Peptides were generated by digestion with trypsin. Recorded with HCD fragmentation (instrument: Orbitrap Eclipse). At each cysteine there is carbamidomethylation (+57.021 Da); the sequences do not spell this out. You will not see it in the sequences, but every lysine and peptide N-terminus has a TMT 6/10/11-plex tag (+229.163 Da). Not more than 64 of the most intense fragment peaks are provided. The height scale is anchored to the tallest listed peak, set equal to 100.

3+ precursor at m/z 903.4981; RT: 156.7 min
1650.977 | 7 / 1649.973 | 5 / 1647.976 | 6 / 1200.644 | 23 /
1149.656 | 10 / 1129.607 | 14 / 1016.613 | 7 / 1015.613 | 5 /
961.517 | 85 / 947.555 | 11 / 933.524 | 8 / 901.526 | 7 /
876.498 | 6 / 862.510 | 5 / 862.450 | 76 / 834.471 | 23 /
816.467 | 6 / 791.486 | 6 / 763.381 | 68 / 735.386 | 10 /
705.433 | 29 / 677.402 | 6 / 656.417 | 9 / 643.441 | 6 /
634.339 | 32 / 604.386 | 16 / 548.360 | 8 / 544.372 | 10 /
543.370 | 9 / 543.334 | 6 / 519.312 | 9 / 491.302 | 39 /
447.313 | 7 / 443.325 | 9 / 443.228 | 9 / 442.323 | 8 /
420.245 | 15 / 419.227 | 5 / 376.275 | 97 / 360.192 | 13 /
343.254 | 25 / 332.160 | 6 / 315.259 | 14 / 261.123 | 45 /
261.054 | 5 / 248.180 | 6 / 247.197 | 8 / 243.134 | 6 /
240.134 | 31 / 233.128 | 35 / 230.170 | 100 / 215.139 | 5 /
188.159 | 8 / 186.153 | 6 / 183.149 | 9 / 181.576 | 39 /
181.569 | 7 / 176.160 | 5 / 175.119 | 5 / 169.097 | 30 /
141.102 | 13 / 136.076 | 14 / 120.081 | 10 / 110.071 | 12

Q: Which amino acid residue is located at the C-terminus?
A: K, that is, lysine.

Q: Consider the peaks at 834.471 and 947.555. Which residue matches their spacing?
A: gap=113.084; residue=leucine or isoleucine (L/I); residue mass=113.084

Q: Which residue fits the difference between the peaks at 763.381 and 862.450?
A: Gap: 99.069 | Match: valine (V) | Residue mass: 99.068

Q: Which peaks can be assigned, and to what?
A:
ion	m/z
y1	376.275
y2	491.302
y3	604.386
y4	705.433
y5	834.471
y6	947.555
y8	1149.656
b1	420.245
b2	519.312
b3	634.339
b4	763.381
b5	862.450
b6	961.517
b8	1129.607
b9	1200.644
y5-18	816.467
a4	735.386
a6	933.524
int PA-28	141.102
int PA	169.097
int TL	215.139
int PY-28	233.128
int PAA	240.134
int LE	243.134
int PY	261.123
int APY	332.160
int PYV	360.192
immonium Y	136.076
whole tag	230.170

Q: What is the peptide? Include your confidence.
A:
  W(+3.99)VDEVVPAAPYVTTLETLDK, 0.90

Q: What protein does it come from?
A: Ethanolamine-phosphate cytidylyltransferase (Pcyt2, Q922E4), residues 85 to 104 (other genes whose proteins hold it: 1).

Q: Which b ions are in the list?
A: b1, b2, b3, b4, b5, b6, b8 and b9.